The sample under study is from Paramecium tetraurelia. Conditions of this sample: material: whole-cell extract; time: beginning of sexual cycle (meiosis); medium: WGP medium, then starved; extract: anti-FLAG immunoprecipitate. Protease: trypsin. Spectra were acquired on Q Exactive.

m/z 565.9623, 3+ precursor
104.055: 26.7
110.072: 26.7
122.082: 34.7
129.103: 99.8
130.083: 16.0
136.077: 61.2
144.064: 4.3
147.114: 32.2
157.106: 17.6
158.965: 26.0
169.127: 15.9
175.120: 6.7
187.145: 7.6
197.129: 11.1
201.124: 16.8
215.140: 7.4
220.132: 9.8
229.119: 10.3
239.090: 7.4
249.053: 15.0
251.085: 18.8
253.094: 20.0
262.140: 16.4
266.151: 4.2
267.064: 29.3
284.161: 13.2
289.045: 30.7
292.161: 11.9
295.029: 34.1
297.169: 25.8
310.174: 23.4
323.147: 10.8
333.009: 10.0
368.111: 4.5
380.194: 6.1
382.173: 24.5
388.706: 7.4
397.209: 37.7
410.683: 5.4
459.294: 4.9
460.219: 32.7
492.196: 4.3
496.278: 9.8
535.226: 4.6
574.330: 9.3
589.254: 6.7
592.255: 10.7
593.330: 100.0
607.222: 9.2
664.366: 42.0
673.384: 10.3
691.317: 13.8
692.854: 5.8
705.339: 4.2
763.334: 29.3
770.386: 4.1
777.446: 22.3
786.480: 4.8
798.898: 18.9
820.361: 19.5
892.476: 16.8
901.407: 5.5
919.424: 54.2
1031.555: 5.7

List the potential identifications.
VGPGHENIDIAPVSYK (confidence 99%)

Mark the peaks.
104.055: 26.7 [?]
110.072: 26.7 [Imm-H]
122.082: 34.7 [?]
129.103: 99.8 [a2]
130.083: 16.0 [?]
136.077: 61.2 [Imm-Y]
144.064: 4.3 [?]
147.114: 32.2 [y1]
157.106: 17.6 [?]
158.965: 26.0 [?]
169.127: 15.9 [?]
175.120: 6.7 [?]
187.145: 7.6 [?]
197.129: 11.1 [internal PV]
201.124: 16.8 [internal ID-CO]
215.140: 7.4 [?]
220.132: 9.8 [?]
229.119: 10.3 [internal ID]
239.090: 7.4 [?]
249.053: 15.0 [?]
251.085: 18.8 [?]
253.094: 20.0 [?]
262.140: 16.4 [?]
266.151: 4.2 [internal PVS-H2O]
267.064: 29.3 [?]
284.161: 13.2 [internal PVS]
289.045: 30.7 [?]
292.161: 11.9 [?]
295.029: 34.1 [?]
297.169: 25.8 [y5++]
310.174: 23.4 [y2]
323.147: 10.8 [?]
333.009: 10.0 [?]
368.111: 4.5 [?]
380.194: 6.1 [?]
382.173: 24.5 [?]
388.706: 7.4 [?]
397.209: 37.7 [y3]
410.683: 5.4 [?]
459.294: 4.9 [?]
460.219: 32.7 [b9++]
492.196: 4.3 [?]
496.278: 9.8 [y4]
535.226: 4.6 [internal PGHEN]
574.330: 9.3 [?]
589.254: 6.7 [?]
592.255: 10.7 [?]
593.330: 100.0 [y5]
607.222: 9.2 [?]
664.366: 42.0 [y6]
673.384: 10.3 [?]
691.317: 13.8 [b7]
692.854: 5.8 [?]
705.339: 4.2 [?]
763.334: 29.3 [?]
770.386: 4.1 [y14++]
777.446: 22.3 [y7]
786.480: 4.8 [?]
798.898: 18.9 [y15++]
820.361: 19.5 [?]
892.476: 16.8 [y8]
901.407: 5.5 [b9-H2O]
919.424: 54.2 [b9]
1031.555: 5.7 [?]

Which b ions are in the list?
b7 and b9.